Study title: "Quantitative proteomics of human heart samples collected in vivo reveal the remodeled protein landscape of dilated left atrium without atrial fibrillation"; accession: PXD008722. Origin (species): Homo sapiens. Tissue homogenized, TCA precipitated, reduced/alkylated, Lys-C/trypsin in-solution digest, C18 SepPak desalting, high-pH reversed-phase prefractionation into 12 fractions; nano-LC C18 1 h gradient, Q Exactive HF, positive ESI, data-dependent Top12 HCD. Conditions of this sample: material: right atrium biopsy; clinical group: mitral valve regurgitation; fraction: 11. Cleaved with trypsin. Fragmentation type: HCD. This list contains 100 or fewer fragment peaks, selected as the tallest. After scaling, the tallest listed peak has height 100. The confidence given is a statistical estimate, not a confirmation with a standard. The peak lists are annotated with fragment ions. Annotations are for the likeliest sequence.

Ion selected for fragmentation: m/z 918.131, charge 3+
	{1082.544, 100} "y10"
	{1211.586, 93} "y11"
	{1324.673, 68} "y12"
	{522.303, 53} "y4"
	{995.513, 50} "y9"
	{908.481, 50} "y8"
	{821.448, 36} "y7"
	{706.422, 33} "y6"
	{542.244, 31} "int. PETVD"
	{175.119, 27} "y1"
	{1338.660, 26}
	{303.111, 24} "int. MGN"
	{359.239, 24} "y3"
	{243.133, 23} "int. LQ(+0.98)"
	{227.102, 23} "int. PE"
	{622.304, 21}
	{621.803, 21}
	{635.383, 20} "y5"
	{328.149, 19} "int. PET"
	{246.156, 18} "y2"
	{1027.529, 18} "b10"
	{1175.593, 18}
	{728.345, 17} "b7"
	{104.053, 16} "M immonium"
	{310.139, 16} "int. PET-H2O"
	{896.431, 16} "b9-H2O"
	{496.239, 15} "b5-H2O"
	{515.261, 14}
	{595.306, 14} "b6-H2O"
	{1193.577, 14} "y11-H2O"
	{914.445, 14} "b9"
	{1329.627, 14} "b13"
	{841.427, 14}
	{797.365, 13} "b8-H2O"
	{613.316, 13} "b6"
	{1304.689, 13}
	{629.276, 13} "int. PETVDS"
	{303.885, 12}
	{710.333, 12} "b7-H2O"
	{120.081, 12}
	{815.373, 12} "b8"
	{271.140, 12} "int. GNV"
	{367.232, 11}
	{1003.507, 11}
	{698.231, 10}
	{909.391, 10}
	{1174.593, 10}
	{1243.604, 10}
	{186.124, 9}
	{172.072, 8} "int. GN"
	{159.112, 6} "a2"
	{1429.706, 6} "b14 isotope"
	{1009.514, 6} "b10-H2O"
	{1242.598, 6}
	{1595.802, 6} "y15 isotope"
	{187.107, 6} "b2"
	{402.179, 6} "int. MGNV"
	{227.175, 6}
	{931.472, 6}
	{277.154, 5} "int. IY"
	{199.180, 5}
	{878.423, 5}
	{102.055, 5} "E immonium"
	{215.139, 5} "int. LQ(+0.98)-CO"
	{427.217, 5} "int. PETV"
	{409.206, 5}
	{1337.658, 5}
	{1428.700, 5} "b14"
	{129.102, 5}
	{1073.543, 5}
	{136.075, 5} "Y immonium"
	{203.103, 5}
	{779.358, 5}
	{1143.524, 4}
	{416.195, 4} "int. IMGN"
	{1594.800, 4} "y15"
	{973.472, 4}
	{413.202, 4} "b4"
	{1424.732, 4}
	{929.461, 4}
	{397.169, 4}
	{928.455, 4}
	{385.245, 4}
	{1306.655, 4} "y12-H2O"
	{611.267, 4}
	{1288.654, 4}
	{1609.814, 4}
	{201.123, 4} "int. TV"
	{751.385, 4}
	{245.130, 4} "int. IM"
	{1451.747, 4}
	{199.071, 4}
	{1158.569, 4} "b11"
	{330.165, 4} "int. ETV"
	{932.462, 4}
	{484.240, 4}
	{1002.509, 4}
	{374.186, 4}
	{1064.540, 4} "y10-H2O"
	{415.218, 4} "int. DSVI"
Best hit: VSPETVDSVIMGNVLQ(+0.98)SSSDAIYLAR
How sure: 99%
Elemental formula: C118H194N30O43S | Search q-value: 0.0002 | Organism: Homo sapiens